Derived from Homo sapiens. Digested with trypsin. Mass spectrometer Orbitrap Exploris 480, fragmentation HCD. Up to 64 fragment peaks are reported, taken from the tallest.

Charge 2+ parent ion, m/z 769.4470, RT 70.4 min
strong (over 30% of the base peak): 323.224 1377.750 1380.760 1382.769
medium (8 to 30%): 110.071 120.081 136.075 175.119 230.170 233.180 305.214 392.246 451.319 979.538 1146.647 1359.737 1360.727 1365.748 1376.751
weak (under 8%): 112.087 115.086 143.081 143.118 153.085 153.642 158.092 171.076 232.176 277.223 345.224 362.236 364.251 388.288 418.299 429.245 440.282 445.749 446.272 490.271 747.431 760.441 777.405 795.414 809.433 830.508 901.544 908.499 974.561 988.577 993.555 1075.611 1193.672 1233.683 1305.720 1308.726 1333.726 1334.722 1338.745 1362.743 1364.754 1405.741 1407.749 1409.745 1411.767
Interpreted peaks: no assignments
Leading candidate: unassigned